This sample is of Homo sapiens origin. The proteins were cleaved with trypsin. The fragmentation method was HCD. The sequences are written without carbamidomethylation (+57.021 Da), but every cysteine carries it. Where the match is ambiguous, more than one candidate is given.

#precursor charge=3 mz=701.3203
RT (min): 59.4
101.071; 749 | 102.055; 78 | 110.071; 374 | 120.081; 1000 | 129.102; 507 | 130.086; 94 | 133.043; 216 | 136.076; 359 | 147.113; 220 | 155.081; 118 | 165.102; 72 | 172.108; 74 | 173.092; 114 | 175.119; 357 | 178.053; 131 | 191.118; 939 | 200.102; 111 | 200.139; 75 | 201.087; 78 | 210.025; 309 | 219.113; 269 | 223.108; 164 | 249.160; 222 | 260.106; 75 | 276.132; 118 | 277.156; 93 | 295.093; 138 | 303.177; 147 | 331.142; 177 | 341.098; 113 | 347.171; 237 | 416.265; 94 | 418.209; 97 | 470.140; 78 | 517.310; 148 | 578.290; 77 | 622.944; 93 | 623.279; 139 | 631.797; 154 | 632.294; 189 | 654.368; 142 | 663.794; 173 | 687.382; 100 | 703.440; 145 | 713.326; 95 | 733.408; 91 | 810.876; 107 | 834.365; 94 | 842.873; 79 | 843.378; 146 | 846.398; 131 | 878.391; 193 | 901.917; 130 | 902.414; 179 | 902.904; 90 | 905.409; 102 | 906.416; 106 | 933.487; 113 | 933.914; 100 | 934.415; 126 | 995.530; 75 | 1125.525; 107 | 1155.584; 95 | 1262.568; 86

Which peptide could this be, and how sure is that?
1) AFQAMQVHCNNM(+15.99)HTLGAR (99%)

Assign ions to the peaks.
  175.119 y1
  303.177 y3
  416.265 y4
  517.310 y5
  654.368 y6
  663.794 y11++
  713.326 y12++
  842.873 y14++
  878.391 y15++
  219.113 b2
  347.171 b3
  418.209 b4
  1125.525 y10-CH4SO
  631.797 y11-CH4SO++
  810.876 y14-CH4SO++
  834.365 y14-NH3++
  846.398 y15-CH4SO++
  933.914 y16-NH3++
  191.118 a2
  331.142 internal-QAM
  101.071 immonium Q
  110.071 immonium H
  120.081 immonium F
  133.043 immonium C(cam)
  632.294 y11-CH4SO++ isotope
  843.378 y14++ isotope
  934.415 y16-NH3++ isotope